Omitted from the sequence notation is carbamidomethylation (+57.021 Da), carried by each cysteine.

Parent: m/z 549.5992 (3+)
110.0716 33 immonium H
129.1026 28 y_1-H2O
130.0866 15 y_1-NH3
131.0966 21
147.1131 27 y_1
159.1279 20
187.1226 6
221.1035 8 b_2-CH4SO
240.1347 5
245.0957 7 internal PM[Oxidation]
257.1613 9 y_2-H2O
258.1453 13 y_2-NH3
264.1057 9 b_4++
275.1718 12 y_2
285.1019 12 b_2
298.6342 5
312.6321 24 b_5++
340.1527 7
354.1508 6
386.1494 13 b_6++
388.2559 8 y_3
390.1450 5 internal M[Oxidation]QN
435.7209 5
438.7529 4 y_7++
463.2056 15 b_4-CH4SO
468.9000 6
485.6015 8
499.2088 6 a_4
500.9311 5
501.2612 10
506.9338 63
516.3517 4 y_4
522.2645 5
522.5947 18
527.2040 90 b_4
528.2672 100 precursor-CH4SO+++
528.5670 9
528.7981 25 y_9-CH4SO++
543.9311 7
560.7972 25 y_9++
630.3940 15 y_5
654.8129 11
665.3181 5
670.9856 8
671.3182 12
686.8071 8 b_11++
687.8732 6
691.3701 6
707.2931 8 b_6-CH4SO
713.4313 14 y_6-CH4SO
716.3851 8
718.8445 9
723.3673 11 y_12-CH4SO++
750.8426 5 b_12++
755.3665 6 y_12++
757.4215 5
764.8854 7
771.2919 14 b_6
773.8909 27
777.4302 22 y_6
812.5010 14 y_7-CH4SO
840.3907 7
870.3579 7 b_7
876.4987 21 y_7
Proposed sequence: HM[Oxidation]QNPM[Oxidation]VM[Oxidation]NKIQK (prob. 99%)
Mods: oxidation on M2, oxidation on M6 and oxidation on M8; Elemental formula: C67H115N21O21S3; Monoisotopic mass: 1645.7739 Da; Explained intensity: 67%; Backbone bonds with an ion: 11 of 12; Source protein: Hsp70-Hsp90 organizing protein 1 (HOP1, Q9LNB6); Residues: 550-562; Taxon: Arabidopsis thaliana

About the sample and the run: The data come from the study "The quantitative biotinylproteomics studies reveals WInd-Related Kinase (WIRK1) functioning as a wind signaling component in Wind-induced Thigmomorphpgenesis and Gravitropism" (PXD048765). Taxonomy: Arabidopsis thaliana. Recorded for this sample: material: aerial parts; treatment: wind 4 m/s for 5 min; genotype: MKK1-TurboID transgenic. The instrument in this experiment was Orbitrap Fusion Lumos.